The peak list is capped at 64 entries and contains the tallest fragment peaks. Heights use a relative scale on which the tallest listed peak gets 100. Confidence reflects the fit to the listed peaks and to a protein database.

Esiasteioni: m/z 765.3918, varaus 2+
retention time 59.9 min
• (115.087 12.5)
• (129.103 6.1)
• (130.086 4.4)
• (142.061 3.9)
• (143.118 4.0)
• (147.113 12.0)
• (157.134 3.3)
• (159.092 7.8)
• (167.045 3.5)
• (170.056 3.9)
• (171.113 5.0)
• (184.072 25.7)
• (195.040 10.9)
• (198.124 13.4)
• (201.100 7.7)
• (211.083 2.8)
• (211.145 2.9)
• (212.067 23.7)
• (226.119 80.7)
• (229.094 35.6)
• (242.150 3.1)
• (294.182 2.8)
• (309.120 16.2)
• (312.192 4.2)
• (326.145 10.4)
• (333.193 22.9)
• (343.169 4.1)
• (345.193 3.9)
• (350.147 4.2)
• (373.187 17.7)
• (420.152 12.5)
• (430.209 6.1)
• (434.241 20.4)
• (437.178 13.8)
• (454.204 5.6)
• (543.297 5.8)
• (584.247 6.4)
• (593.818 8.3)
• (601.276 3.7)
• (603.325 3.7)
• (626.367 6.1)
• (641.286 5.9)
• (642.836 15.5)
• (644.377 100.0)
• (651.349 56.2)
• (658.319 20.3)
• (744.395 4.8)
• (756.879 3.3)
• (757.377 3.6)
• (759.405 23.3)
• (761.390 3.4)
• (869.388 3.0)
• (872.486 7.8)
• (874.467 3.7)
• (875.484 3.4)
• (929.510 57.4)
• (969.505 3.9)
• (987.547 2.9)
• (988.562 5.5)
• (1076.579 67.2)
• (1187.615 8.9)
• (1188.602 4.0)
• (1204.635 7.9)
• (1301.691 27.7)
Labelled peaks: 147.113 (y_1+ +K), 333.193 (y_2+ +W), 434.241 (y_3+ +T), 644.377 (y_5+ +PL), 759.405 (y_6+ +D), 872.486 (y_7+ +I), 929.510 (y_8+ +G), 1076.579 (y_9+ +F), 1204.635 (y_10+ +Q), 1301.691 (y_11+ +P), 651.349 (y_11++), 229.094 (b_2+ +NN), 326.145 (b_3+ +P), 454.204 (b_4+ +Q), 601.276 (b_5+ +F), 129.103 (y_1-H2O+), 130.086 (y_1-NH3+), 626.367 (y_5-H2O+), 1187.615 (y_10-NH3+), 593.818 (y_10-H2O++), 642.836 (y_11-NH3++), 211.083 (b_2-H2O+), 212.067 (b_2-NH3+), 309.120 (b_3-NH3+), 437.178 (b_4-NH3+), 584.247 (b_5-NH3+), 869.388 (b_8-NH3+), 201.100 (a_2+), 756.879 (parent-NH3++), 143.118 (int(GI-CO)), 171.113 (int(GI)), 198.124 (int(PQ-CO)), 211.145 (int(PL)), 226.119 (int(PQ)), 294.182 (int(PLT-H2O)), 312.192 (int(PLT)), 373.187 (int(PQF)), 430.209 (int(PQFG)), 543.297 (int(PQFGI)), 658.319 (int(PQFGID)), 159.092 (W immonium), 757.377 (parent-NH3++ isotope), 1188.602 (y_10-NH3+ isotope)
Proposed sequence: NNPQFGIDPLTWK
Match confidence: 0.99
Modifications: none
Elemental formula: C71H104N18O20
Intensity explained: 86%
Backbone bonds with an ion: 10 of 12
Taxon: Photorhabdus laumondii
Observed mass: 1528.769 Da

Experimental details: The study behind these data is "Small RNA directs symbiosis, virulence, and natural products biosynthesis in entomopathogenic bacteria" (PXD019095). The origin of the sample is Photorhabdus laumondii. Digested with trypsin. Acquisition was done on Q Exactive.